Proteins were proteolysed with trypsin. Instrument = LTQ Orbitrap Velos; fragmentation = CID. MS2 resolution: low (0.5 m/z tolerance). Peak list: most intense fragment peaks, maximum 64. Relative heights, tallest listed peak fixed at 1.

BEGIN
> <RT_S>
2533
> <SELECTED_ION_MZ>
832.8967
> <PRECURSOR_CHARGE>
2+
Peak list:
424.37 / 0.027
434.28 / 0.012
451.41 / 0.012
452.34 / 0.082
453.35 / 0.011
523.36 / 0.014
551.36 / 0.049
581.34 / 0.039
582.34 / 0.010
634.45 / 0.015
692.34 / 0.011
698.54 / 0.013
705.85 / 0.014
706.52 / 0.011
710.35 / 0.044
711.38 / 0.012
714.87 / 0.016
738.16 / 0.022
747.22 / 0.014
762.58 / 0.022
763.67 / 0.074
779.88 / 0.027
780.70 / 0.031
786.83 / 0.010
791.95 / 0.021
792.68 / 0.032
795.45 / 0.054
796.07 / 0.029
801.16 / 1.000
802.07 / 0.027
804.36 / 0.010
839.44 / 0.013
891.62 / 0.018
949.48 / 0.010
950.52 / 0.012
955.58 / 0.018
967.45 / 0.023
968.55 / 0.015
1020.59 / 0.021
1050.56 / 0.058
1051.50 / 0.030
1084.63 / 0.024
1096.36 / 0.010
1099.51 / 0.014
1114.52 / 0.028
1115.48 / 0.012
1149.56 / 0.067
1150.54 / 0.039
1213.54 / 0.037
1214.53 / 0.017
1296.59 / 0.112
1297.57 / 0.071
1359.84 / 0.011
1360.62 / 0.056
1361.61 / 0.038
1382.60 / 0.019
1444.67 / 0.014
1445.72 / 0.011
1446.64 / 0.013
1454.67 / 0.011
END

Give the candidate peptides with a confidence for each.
{"[+304.2054]-FVM[+15.9949]QEEFSRDG": "near certain"}

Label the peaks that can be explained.
452.34 -> b1+, 795.45 -> b10++, 551.36 -> b2+, 710.35 -> y6+, 581.34 -> y5+, 1114.52 -> y9+, 424.37 -> a1+, 1084.63 -> b6+, 967.45 -> y8+, 955.58 -> b5+, 968.55 -> y8+ M+1, 711.38 -> y6+ M+1, 434.28 -> y4+, 1115.48 -> y9+ M+1, 453.35 -> b1+ M+1, 582.34 -> y5+ M+1

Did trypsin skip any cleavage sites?
Yes; the enzyme missed 1, after R9.

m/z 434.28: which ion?
m/z 434.28 is identified as y4+, representing the last 4 residues (SRDG), charge 1+.

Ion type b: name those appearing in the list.
b1, b2, b5, b6 and b10.

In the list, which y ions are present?
y4, y5, y6, y8 and y9.